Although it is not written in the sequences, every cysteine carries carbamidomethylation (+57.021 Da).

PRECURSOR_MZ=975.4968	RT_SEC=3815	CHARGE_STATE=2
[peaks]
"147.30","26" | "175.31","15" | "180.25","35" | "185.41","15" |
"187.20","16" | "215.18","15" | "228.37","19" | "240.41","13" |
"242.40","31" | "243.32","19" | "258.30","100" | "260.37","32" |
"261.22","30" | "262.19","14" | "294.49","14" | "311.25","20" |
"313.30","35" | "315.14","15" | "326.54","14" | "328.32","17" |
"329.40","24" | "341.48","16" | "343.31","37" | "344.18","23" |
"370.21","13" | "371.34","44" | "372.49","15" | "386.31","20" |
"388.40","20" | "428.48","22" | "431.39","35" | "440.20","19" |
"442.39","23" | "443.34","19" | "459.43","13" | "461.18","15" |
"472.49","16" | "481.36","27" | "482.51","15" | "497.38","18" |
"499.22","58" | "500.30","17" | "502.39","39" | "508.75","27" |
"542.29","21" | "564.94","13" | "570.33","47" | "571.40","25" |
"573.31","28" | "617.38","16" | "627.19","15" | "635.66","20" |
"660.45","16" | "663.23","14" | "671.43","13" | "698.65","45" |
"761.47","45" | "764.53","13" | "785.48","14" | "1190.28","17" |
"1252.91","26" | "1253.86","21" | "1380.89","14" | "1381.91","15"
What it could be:
#1 ADALQAGASQFETSAAK[+43.0058]LK (prob. 85%)
#2 other (prob. 15%)
PTMs: carbamylation on K17; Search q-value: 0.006; Neutral mass: 1948.979 Da; Order not shown by the fragments: A1-D2, G7-A8, Q10-E12
Peak identities: 147.30: y1, 260.37: y2, 431.39: y3, 502.39: y4, 573.31: y5, 660.45: y6, 761.47: y7, 1252.91: y11, 1380.89: y13, 187.20: b2, 258.30: b3, 371.34: b4, 499.22: b5, 570.33: b6, 698.65: b8, 785.48: b9, 242.40: y2-H2O, 240.41: b3-H2O, 481.36: b5-H2O, 343.31: a4, 542.29: a6, 627.19: y11²⁺ or b7, 372.49: b4 isotope, 500.30: b5 isotope, 1253.86: y11 isotope, 1381.91: y13 isotope

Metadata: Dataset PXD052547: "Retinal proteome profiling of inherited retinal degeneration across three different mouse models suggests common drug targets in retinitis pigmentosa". Sample organism: Mus musculus. Recorded for this sample: material: retina; genotype: RhoP23H/WT heterozygous; health: retinitis pigmentosa model (autosomal dominant). Digested with trypsin. Fragment spectra were generated by HCD and measured on Orbitrap Fusion Lumos. MS2 resolution: low (0.5 m/z tolerance).